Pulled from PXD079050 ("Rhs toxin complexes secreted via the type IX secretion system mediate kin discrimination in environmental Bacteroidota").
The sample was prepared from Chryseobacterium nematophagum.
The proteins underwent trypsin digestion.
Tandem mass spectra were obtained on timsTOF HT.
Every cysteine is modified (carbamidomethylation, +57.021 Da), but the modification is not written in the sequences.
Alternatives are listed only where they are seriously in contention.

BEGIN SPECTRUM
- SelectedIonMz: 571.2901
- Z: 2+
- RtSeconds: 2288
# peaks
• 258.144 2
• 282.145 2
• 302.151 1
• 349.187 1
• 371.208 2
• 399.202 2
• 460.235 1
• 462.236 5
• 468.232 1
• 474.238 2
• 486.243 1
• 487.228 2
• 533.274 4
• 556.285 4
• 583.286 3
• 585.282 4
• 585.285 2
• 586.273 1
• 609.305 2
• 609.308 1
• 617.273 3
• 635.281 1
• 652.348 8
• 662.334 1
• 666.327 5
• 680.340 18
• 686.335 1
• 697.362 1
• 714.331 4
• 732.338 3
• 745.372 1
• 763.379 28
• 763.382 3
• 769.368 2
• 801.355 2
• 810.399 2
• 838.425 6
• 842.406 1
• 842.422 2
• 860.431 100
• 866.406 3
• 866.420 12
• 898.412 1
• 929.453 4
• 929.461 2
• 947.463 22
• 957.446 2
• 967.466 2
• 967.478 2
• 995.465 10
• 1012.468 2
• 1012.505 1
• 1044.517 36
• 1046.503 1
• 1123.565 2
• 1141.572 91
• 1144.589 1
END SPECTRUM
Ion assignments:
m/z 462.24: y3 +WEK
m/z 609.31: y4 +F
m/z 666.33: y5 +G
m/z 763.38: y6 +P
m/z 860.43: y7 +P
m/z 947.46: y8 +S
m/z 474.24: y8 2+
m/z 1044.52: y9 +P
m/z 282.15: b3 +PPS
m/z 533.27: b6 +PPG
m/z 680.34: b7 +F
m/z 866.42: b8 +W
m/z 995.47: b9 +E
m/z 258.14: y2-H2O
m/z 745.37: y6-H2O
m/z 842.42: y7-H2O
m/z 929.45: y8-H2O
m/z 662.33: b7-H2O
m/z 652.35: a7
m/z 838.43: a8
m/z 967.47: a9
m/z 1141.57: p
m/z 302.15: PGF internal
m/z 399.20: PPGF internal
m/z 583.29: PSPPGF internal
m/z 585.29: PPGFW internal
m/z 617.27: PGFWE internal
m/z 714.33: PPGFWE internal
Sequence: PPSPPGFWEK
Conf.: 99%
Close rivals: none in contention
Chemical formula: C56H76N12O14; Precursor error: +4.6 ppm; Share of listed intensity explained: 88%; Bonds covered: 9 of 9; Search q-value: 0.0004; Protein match: RHS repeat-associated core domain-containing protein (D1632_15395, A0A3M7L9P9); Position in protein: 949-958; Species: Chryseobacterium nematophagum; Precursor neutral mass: 1140.566 Da; Termini: one end was not made by the enzyme; Order not shown by the fragments: none